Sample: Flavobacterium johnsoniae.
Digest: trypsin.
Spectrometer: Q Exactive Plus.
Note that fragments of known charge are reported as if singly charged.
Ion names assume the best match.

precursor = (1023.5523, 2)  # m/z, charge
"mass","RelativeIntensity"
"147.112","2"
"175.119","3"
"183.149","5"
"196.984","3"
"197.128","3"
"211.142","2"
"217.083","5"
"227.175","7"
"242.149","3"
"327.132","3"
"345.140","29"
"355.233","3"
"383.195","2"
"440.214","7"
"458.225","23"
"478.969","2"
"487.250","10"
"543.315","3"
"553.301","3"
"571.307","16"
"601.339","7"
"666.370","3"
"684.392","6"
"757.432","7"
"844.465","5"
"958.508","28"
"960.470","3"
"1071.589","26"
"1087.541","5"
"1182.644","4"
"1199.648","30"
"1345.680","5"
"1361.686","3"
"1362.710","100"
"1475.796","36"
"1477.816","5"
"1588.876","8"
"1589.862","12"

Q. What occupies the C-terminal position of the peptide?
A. It is arginine (R).

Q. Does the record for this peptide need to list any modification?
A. No modification to report.

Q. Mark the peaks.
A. y1 175.119, b2 217.083, internal IL 227.175, internal QI 242.149, b3-18 327.132, b3 345.140, internal QIL 355.233, b4-18 440.214, b4 458.225, a5 543.315, b5-18 553.301, b5 571.307, y5 601.339, b6 684.392, y7 757.432, y8 844.465, y9 958.508, y10 1071.589, y11 1199.648, y12-17 1345.680, y12 1362.710, y13 1475.796, y14 1588.876

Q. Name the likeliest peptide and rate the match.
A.
* SEQILIYQLNSGVNAQIR (prob. 99%)

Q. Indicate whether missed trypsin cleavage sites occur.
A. It has none.

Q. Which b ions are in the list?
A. b2, b3, b4, b5 and b6.

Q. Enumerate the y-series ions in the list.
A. y1, y5, y7, y8, y9, y10, y11, y12, y13 and y14.

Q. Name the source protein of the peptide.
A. Endonuclease/Exonuclease/phosphatase family protein (SAMN05444388_104172, A0A1M5MGS0), residues 51 to 68.